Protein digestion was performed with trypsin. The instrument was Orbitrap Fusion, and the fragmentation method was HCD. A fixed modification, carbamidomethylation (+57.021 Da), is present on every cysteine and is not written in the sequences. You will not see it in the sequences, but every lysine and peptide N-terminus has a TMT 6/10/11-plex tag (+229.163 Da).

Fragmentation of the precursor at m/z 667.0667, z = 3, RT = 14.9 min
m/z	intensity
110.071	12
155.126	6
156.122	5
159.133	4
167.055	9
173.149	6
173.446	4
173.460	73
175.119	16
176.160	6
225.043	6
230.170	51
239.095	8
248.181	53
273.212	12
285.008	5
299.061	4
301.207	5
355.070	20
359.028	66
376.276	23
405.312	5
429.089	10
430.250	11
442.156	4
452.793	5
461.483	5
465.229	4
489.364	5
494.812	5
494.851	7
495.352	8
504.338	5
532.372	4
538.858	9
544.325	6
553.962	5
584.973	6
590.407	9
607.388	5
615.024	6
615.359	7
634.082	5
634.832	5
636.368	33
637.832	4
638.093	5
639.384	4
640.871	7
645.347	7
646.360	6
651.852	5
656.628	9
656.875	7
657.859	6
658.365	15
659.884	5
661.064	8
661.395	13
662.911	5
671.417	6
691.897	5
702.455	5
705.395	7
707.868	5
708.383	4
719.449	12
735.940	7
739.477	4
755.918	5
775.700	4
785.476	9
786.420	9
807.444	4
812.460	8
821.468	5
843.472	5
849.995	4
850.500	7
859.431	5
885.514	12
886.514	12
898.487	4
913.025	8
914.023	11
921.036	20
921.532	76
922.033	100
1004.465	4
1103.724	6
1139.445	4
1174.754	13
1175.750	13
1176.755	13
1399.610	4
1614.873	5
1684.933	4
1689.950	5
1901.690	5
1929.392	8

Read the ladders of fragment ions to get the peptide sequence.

The neutral mass of the precursor (m/z 667.0667, 3+) is 1998.178 Da.

Reading the y ions from the C-terminus, with water plus a proton (19.018) as the start:
y1 376.276: +357.258 = K(+229.16)
y2 489.364: +113.088 = L/I
y3 590.407: +101.043 = T
y4 719.449: +129.042 = E
From: last y ion; to: whole peptide (MH+); difference: 1279.74 = residues left unassigned

b ions, from the N-terminus, starting at a proton (1.007):
b1 301.207: +300.200 = A with the terminal +229.16
b2 430.250: +129.043 = E
b4 658.365: +228.115 = a gap consistent with D + L/I, or E + V
b5 786.420: +128.055 = Q

Between the cleavages of b 786.420 and y 719.449, by the precursor mass: 494.32 = a gap consistent with H + K(+229.16)

Combined: AE[228.115]Q[494.32]ETLK. These steps give only the mass of each gap. L is written for L/I.

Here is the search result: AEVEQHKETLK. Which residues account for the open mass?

228.115 = VE (calculated 228.111)
494.32 = HK[TMT6plex] (calculated 494.317)
Whole peptide: calculated 1998.172 Da, measured 1998.178.

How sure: 99%
Peak identities:
110.07  imm. H
230.17  cleaved tag
273.21  a(1)
301.21  b(1)
376.28  y(1)
430.25  b(2)
489.36  y(2)
538.86  y(5)^2
590.41  y(3)
607.39  y(6)^2
640.87  b(7)^2
658.37  b(4)
661.06  p-H2O^3
661.40  p-NH3^3
662.91  y(7)-NH3^2
671.42  y(7)^2
705.40  b(8)^2
719.45  y(4)
735.94  y(8)^2
755.92  b(9)^2
785.48  y(9)^2
786.42  b(5)
812.46  b(10)^2
850.00  y(10)^2
850.50  y(10)^2 iso1